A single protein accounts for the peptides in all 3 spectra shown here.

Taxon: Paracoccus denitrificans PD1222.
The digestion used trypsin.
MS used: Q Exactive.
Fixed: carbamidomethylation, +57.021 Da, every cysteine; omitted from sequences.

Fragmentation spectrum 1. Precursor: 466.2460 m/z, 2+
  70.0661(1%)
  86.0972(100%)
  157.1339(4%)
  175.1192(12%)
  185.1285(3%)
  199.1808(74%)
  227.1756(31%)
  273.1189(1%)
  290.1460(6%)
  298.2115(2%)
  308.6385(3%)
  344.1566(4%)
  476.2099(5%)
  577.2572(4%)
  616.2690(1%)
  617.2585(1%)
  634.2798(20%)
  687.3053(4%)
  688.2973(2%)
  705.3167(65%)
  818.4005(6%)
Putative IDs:
1. LLAGTGEDR (0.99)
Assigned peaks: 175.1192 [y1], 290.1460 [y2], 476.2099 [y4], 577.2572 [y5], 634.2798 [y6], 705.3167 [y7], 818.4005 [y8], 227.1756 [b2], 298.2115 [b3], 273.1189 [y2-NH3], 616.2690 [y6-H2O], 617.2585 [y6-NH3], 308.6385 [y6-H2O²⁺], 687.3053 [y7-H2O], 344.1566 [y7-H2O²⁺], 199.1808 [a2], 157.1339 [int LA-CO], 185.1285 [int LA], 86.0972 [immonium L/I]

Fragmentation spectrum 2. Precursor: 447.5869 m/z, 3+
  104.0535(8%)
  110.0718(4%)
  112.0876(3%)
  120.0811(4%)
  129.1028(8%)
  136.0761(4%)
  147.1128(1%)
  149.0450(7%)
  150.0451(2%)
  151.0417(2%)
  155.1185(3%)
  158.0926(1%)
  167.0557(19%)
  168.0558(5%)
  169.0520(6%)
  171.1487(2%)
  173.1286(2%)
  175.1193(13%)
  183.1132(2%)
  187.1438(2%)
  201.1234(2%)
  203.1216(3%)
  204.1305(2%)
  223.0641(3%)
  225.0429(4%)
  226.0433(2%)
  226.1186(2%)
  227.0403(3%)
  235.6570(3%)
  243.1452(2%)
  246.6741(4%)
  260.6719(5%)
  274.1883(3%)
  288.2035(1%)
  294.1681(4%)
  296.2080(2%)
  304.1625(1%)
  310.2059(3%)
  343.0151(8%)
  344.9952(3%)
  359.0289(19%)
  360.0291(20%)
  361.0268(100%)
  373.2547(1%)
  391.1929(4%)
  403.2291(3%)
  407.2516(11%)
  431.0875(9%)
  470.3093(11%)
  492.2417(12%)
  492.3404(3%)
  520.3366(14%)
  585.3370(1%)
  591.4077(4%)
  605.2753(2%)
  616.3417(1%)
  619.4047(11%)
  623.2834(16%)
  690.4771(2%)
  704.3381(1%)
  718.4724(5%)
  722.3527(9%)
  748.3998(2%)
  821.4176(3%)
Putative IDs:
1. RHLLVVMTSER (0.99)
Assigned peaks: 175.1193 [y1], 304.1625 [y2], 391.1929 [y3], 492.2417 [y4], 623.2834 [y5], 722.3527 [y6], 821.4176 [y7], 294.1681 [b2], 407.2516 [b3], 204.1305 [b3²⁺], 520.3366 [b4], 260.6719 [b4²⁺], 619.4047 [b5], 310.2059 [b5²⁺], 718.4724 [b6], 158.0926 [y1-NH3], 605.2753 [y5-H2O], 704.3381 [y6-H2O], 492.3404 [a4], 591.4077 [a5], 690.4771 [a6], 104.0535 [immonium M], 110.0718 [immonium H], 112.0876 [immonium R-NH3]

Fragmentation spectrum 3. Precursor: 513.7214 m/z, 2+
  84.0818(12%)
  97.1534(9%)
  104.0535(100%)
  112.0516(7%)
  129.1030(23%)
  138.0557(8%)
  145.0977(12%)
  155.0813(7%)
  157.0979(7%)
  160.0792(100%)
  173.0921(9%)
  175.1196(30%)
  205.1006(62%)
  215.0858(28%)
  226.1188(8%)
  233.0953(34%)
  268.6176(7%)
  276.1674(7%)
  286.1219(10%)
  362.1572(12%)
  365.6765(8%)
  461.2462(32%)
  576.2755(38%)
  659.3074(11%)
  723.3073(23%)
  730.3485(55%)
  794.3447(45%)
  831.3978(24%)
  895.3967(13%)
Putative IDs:
1. MTAM(+15.99)DNATR (0.99)
Assigned peaks: 175.1196 [y1], 276.1674 [y2], 461.2462 [y4], 576.2755 [y5], 723.3073 [y6], 362.1572 [y6²⁺], 794.3447 [y7], 895.3967 [y8], 233.0953 [b2], 659.3074 [y6-CH4SO], 730.3485 [y7-CH4SO], 831.3978 [y8-CH4SO], 215.0858 [b2-H2O], 286.1219 [b3-H2O], 205.1006 [a2], 145.0977 [int TA-CO], 155.0813 [int TA-H2O], 173.0921 [int TA], 104.0535 [immonium M]

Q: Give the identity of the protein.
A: ATP synthase gamma chain (atpG, A1B8N9).

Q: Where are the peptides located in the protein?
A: LLAGTGEDR (69-77), RHLLVVMTSER (78-88), MTAMDNATR (247-255).

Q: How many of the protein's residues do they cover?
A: A total of 29 of 290 residues (10%).